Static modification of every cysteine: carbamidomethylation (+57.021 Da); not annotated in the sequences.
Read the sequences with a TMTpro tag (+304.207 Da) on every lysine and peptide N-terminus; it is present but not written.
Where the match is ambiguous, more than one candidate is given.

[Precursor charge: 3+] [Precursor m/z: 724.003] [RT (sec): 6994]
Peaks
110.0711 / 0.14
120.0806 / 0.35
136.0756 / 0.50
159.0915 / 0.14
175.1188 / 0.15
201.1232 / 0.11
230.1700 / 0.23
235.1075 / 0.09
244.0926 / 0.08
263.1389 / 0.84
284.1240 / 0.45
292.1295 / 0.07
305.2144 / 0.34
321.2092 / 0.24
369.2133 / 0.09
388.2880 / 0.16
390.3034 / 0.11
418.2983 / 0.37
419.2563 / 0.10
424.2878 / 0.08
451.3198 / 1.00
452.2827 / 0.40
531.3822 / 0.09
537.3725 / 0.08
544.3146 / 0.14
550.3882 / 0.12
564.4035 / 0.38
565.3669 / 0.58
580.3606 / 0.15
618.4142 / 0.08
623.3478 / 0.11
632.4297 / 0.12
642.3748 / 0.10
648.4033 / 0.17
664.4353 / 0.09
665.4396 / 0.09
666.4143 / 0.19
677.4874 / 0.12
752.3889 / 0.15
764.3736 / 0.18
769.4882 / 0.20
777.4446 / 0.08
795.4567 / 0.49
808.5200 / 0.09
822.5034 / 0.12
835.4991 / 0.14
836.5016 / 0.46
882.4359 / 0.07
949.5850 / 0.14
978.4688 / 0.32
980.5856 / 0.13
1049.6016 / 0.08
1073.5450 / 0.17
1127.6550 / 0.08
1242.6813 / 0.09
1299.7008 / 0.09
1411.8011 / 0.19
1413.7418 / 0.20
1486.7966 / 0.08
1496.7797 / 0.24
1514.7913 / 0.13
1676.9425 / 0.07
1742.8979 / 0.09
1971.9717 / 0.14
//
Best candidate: FITEYDNSAQDFGDPF
ID confidence: 90%
Intensity explained: 33%
Taxon: Mus musculus
Precursor neutral mass: 2168.987 Da
Ions assigned:
m/z 263.1389: y2
m/z 452.2827: b1
m/z 565.3669: b2
m/z 666.4143: b3
m/z 795.4567: b4
m/z 1073.5450: b6
m/z 648.4033: b3-H2O
m/z 777.4446: b4-H2O
m/z 424.2878: a1
m/z 537.3725: a2
m/z 120.0806: immonium F
m/z 136.0756: immonium Y
m/z 305.2144: cleaved tag

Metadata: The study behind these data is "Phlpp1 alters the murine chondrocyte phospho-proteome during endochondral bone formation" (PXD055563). Sample species: Mus musculus. Sample details: material: chondrocytes; extract: total protein (unenriched); fraction: 08. Digestion: trypsin. Instrument | Orbitrap Fusion Lumos.